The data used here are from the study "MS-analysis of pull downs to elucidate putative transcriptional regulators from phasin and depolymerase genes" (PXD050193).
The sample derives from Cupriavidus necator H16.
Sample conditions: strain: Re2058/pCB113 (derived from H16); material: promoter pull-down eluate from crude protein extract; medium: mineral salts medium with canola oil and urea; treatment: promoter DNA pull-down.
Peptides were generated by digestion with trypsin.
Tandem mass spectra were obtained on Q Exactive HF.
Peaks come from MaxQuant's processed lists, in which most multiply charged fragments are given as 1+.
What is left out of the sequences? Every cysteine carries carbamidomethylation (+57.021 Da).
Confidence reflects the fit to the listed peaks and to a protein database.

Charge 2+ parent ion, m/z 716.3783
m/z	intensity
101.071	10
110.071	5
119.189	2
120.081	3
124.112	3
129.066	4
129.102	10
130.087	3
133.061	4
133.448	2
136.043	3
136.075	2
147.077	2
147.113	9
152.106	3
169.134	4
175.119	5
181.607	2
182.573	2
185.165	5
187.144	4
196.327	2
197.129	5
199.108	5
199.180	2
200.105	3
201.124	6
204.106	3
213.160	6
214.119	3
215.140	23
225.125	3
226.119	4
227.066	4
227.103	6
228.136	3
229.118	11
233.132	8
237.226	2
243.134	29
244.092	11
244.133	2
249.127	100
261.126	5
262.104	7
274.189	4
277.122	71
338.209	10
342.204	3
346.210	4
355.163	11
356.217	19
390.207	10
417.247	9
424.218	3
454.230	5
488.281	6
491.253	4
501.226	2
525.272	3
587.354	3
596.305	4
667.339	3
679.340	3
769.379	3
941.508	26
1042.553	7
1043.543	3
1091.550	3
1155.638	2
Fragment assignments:
  101.071 imm Q
  129.102 y1-H2O
  130.087 y1-NH3
  136.043 a1
  147.113 y1
  187.144 LT-CO internal
  197.129 LT-H2O internal
  199.108 TP internal
  200.105 AQ internal
  214.119 AAA internal
  215.140 LT internal
  227.103 PE internal
  228.136 QV internal
  249.127 a2
  277.122 b2
  346.210 y3
  355.163 PEQ internal
  390.207 b3
  417.247 y4
  454.230 PEQV internal
  488.281 y5
  491.253 b4
  587.354 y6
  596.305 PEQVAA internal
  941.508 y9
  1042.553 y10
  1155.638 y11
Leading candidate: M(+31.99)ILTPEQVAAAQK, highly likely
Modifications: dioxidation on M1; Precursor mass error: -1.3 ppm; Bond coverage: 8 of 12; From protein: Phasin (phaP1, Q0KBV4); Taxon: Cupriavidus necator; Residues the ladder does not order: M1-I2, P5-Q7, A11-Q12